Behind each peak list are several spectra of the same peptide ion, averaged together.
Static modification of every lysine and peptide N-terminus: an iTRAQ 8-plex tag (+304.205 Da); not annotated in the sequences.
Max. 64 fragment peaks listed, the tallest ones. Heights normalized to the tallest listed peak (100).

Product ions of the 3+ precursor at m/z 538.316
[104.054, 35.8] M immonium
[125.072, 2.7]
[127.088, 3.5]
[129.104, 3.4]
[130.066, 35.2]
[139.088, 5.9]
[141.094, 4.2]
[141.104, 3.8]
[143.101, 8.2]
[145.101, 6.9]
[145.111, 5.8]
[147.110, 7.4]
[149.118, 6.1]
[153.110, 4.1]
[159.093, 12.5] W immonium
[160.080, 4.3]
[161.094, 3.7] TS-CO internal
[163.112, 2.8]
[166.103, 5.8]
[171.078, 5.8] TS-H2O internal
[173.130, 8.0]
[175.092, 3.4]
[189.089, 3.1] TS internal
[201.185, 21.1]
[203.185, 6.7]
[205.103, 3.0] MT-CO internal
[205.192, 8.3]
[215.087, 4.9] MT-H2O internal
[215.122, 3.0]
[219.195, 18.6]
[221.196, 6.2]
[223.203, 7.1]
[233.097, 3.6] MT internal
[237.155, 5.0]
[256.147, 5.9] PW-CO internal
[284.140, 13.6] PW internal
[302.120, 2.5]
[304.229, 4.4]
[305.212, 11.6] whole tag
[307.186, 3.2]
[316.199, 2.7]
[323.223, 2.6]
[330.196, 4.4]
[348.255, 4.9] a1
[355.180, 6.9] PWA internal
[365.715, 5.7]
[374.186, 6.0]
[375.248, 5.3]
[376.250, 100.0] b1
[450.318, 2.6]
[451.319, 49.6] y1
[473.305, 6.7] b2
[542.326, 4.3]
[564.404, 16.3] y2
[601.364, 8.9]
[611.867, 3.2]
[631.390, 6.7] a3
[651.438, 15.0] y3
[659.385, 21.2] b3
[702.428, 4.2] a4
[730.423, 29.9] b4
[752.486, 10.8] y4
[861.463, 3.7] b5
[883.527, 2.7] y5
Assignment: APWAMTSLK
Reliability: confident
PTMs: only the fixed ones | Formula: C60[13C]14H121N17[15N]2O18S | Monoisotopic mass: 1611.9268 Da | Bond coverage: 8 of 8 | Source protein: Aminopeptidase N (pepN, P04825) | Position in protein: 223-231

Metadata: Origin (species): Escherichia coli. Peptides were fragmented with HCD.